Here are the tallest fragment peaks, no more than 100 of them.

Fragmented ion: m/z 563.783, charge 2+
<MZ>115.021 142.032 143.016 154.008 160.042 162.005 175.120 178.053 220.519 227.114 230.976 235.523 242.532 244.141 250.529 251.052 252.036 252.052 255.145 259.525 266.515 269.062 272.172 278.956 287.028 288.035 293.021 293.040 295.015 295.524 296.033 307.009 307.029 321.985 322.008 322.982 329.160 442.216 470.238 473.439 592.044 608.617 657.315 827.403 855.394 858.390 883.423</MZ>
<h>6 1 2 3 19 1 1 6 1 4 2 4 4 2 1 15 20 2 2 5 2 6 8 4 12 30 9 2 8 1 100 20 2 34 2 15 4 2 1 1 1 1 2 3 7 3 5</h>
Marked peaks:
| m/z | ion |
|---|---|
| 175.120 | y1 +R |
| 272.172 | y2 +P |
| 883.423 | y7 |
| 442.216 | y7(2+) |
| 244.141 | b2 +SR |
| 470.238 | b4 +PE |
| 855.394 | b7 +QQE |
| 255.145 | y2-NH3 |
| 227.114 | b2-NH3 |
| 827.403 | a7 |
Candidate: SRPEQQEPR
Conf.: likely, 65%
Close rivals: none found
Measured neutral mass: 1125.551 Da

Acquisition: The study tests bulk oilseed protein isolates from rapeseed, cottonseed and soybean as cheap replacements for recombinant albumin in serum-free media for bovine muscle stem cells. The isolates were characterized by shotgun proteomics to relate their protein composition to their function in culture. Sample details: organism: Glycine max; material: soybean protein isolate; extract: alkaline extraction, acid precipitation, soluble at pH 7.2, ultrafiltration 3 kDa. The proteins had been digested by trypsin. How were the spectra acquired? On Orbitrap Exploris 480, using HCD.